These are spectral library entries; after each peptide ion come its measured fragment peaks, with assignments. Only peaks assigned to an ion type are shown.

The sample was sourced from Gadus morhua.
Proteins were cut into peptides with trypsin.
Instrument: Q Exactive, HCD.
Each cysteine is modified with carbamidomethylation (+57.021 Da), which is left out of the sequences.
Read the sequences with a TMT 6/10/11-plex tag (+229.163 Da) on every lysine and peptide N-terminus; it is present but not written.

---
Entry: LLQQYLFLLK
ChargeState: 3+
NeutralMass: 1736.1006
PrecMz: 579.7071
mz_values: [120.081, 136.076, 230.170, 233.165, 261.160, 315.259, 343.254, 376.275, 456.338, 489.359, 556.401, 584.396, 602.444, 684.460, 712.455, 749.512, 847.523, 862.597, 875.518, 960.608, 988.602, 1135.671]
intensity_values: [45, 79, 36, 13, 8, 4, 19, 88, 40, 88, 4, 55, 38, 12, 100, 47, 13, 9, 51, 3, 20, 6]
ann: ["immonium F", "immonium Y", "intact tag", "internal LF-CO", "internal LF", "a1", "b1", "y1", "b2", "y2", "a3", "b3", "y3", "a4", "b4", "y4", "a5", "y5", "b5", "a6", "b6", "b7"]
Chance of being right: 99%

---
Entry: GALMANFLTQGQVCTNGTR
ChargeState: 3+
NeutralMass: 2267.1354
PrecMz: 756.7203
mz_values: [120.081, 133.043, 158.092, 175.119, 186.087, 215.139, 230.114, 230.170, 287.135, 333.188, 358.228, 430.204, 443.317, 447.230, 471.313, 548.279, 574.359, 602.353, 645.396, 673.391, 691.282, 708.310, 759.439, 787.434, 807.378, 906.508, 918.410, 934.502, 935.437, 975.431, 992.458, 1047.587, 1102.507, 1103.490, 1120.517, 1148.634, 1204.538, 1221.564, 1334.647]
intensity_values: [64, 3, 4, 12, 14, 3, 7, 18, 3, 6, 9, 4, 3, 6, 31, 11, 4, 47, 4, 35, 4, 29, 9, 100, 20, 13, 3, 34, 10, 6, 41, 9, 3, 9, 16, 3, 3, 22, 4]
ann: ["immonium F", "immonium C(cam)", "y1-NH3", "y1", "internal AN", "internal LT", "internal TQ", "intact tag", "internal TQG", "y3", "b2", "y4-NH3", "a3", "y4", "b3", "y5", "a4", "b4", "a5", "b5", "y6-NH3", "y6", "a6", "b6", "y7", "a7", "y8-NH3", "b7", "y8", "y9-NH3", "y9", "b8", "y10-H2O", "y10-NH3", "y10", "b9", "y11-NH3", "y11", "y12"]
Chance of being right: 99%

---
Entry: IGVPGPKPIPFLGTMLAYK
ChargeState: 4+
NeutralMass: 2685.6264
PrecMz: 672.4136
mz_values: [120.081, 136.076, 217.133, 230.170, 245.128, 315.259, 343.254, 358.212, 376.275, 400.275, 415.233, 471.349, 498.271, 499.344, 539.339, 554.368, 609.394, 610.376, 653.419, 659.436, 723.460, 781.497, 819.529, 838.039, 854.500, 866.550, 867.051, 908.068, 917.074]
intensity_values: [13, 14, 15, 50, 15, 5, 11, 7, 66, 15, 5, 13, 11, 56, 100, 92, 9, 89, 7, 98, 35, 39, 11, 12, 9, 17, 20, 24, 19]
ann: ["immonium F", "immonium Y", "internal PF-CO", "intact tag", "internal PF", "a1", "b1", "internal IPF", "y1", "b2", "internal PFLG", "a3", "y7-NH3^2", "b3", "y2", "b7^2", "internal PGPK", "y3", "b5", "b9^2", "y4", "b11^2", "internal PGPKPI", "b12^2", "y5", "b13^2", "b13^2 13C", "b14-H2O^2", "b14^2"]
Chance of being right: 99%